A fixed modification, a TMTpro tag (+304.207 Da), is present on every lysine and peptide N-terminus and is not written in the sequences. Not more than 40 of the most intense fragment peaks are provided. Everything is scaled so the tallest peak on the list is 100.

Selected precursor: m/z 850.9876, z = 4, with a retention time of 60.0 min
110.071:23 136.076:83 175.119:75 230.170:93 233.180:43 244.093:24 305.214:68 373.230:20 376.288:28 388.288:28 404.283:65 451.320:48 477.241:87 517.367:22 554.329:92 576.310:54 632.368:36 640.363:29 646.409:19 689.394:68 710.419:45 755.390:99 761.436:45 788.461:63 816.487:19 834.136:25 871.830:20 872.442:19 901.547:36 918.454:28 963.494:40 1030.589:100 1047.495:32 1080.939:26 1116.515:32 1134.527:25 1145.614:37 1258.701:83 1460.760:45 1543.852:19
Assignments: y(1) at 175.119, tag ion at 305.214, a(1) at 376.288, b(1) at 404.283, y(5) at 477.241, b(2) at 517.367, y(6) at 576.310, b(3) at 646.409, y(7) at 689.394, b(4) at 761.436, y(8) at 788.461, b(14) 3+ at 834.136, b(15) 3+ at 871.830, y(9) at 901.547, b(6) at 963.494, y(10) at 1030.589, y(11) at 1145.614, y(12) at 1258.701, y(14) at 1460.760
Potential peptides:
1. VLEDSDLKKSDIDEIVLVGGSTR (99%)
Mods: only the fixed ones
Formula: C130[13C]21H257N31[15N]6O49
Calculated monoisotopic mass: 3399.9283 Da
Precursor mass error: -2.0 ppm
Intensity explained: 53%
Bonds covered: 15 of 22
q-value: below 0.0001
From protein: Endoplasmic reticulum chaperone BiP (HSPA5, P11021)
Protein positions: 345-367
Neutral mass: 3399.921 Da
Stretches of unproven order: S5-D6, L7-K9, S10-D11, G19-T22

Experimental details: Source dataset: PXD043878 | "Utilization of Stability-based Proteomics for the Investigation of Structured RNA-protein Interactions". The sample was taken from Homo sapiens. Sample details: strain: LNCaP; material: nuclear lysate. Digestion protease: trypsin. Instrument: Orbitrap Exploris 480 (fragmentation by HCD).